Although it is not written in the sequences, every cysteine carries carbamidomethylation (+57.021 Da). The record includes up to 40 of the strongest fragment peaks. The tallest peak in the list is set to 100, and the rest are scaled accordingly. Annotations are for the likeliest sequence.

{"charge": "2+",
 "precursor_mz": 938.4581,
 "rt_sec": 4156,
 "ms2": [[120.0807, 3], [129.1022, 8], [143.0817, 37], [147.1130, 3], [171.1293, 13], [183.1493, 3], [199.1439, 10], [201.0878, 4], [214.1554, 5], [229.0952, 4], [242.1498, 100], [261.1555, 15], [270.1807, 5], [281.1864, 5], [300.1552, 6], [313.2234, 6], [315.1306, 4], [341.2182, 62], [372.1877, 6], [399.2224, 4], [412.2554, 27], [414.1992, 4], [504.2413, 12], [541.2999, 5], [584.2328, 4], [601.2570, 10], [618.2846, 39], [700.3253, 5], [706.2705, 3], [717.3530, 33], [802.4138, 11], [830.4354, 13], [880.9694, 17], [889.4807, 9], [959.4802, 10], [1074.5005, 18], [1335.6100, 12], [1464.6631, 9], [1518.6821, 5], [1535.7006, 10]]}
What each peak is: 147.1130 [y_1 +K]; 261.1555 [y_2 +N]; 504.2413 [y_4 +NE]; 618.2846 [y_5 +N]; 717.3530 [y_6 +V]; 830.4354 [y_7 +I]; 959.4802 [y_8 +E]; 1074.5005 [y_9 +D]; 1335.6100 [y_11 +NF]; 1464.6631 [y_12 +E]; 1535.7006 [y_13 +A]; 143.0817 [b_1 +(carb)-V]; 242.1498 [b_2 +V]; 341.2182 [b_3 +V]; 412.2554 [b_4 +A]; 541.2999 [b_5 +E]; 802.4138 [b_7 +NF]; 129.1022 [y_1-H2O]; 372.1877 [y_3-H2O]; 601.2570 [y_5-NH3]; 700.3253 [y_6-NH3]; 1518.6821 [y_13-NH3]; 214.1554 [a_2]; 313.2234 [a_3]; 199.1439 [int VV]; 201.0878 [int AE]; 229.0952 [int NN]; 270.1807 [int VVA]; 300.1552 [int VAE]; 315.1306 [int AEN]; 399.2224 [int VVAE]; 414.1992 [int VAEN]; 120.0807 [imm(F)]
Likeliest peptide: (carb)-VVVAENFDEIVNNENK 90%
Theoretical neutral mass: 1874.9010 Da | Explained intensity: 90% | Bond coverage: 13 of 15 | Residues the ladder does not order: N6-F7, N13-E14

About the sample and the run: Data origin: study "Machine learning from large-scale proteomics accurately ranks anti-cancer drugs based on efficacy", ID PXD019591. The sample was prepared from Homo sapiens. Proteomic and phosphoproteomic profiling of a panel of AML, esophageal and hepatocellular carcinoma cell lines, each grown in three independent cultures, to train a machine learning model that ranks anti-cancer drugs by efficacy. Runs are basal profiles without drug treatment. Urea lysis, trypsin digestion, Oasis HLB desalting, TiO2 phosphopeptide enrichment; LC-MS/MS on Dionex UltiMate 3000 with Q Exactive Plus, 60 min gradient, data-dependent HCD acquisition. The sample: material: cancer cell line. Proteins were subjected to digestion with trypsin. The spectra were recorded on Q Exactive Plus.